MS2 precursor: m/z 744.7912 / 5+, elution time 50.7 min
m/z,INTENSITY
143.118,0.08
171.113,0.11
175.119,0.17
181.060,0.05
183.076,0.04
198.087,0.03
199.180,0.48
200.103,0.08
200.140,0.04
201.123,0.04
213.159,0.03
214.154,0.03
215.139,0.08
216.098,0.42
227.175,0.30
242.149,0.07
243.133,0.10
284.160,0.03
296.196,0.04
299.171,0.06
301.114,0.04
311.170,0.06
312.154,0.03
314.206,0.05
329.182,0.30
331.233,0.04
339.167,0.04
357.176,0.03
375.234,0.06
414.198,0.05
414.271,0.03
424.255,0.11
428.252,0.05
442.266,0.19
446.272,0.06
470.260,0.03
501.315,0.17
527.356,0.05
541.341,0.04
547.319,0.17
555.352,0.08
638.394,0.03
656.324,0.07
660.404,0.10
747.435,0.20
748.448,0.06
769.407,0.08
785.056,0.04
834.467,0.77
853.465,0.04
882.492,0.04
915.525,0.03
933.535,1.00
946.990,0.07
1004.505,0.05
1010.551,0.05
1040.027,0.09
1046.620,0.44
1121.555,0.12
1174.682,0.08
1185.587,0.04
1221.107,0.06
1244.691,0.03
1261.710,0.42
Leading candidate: LEIGQDLIQVAVAQYADTVRPEFYFNTHPTKR [strong]
Modified residues: none | Elemental formula: C169H259N45O50 | Monoisotopic mass: 3718.9107 Da | Intensity explained: 24% | Bond coverage: 14 of 31 | Species: Homo sapiens | Precursor neutral mass: 3718.920 Da
Ion assignments: 1261.71 -> b12-18; 175.12 -> y1; 501.32 -> y4; 1121.56 -> y18^2; 243.13 -> b2; 1040.03 -> y17^2; 769.41 -> b7; 215.14 -> a2; 242.15 -> internal AVA; 656.32 -> b6; 946.99 -> y15^2; 299.17 -> internal IGQ; 1221.11 -> y20^2; 414.20 -> internal IGQD; 1010.55 -> b9; 1004.51 -> y16^2; 882.49 -> b8; 853.47 -> y7; 301.11 -> internal GQD; 1185.59 -> y19^2; 357.18 -> internal QDL; 470.26 -> internal QDLI
Looks chimeric with: LISQIVSSITASLR [z=2] - 227.18 -> b2; 314.21 -> b3; 375.23 -> y3; 442.27 -> b4; 446.27 -> y4; 547.32 -> y5; 555.35 -> b5; 660.40 -> y6; 747.44 -> y7; 834.47 -> y8; 933.54 -> y9; 1046.62 -> y10; 1174.68 -> y11

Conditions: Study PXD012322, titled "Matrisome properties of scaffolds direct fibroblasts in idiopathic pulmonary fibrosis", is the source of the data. Sample: Homo sapiens. The sample: clinical group: healthy. Protease for the digest: trypsin. The mass spectrometer used was Q Exactive, with HCD as the fragmentation method.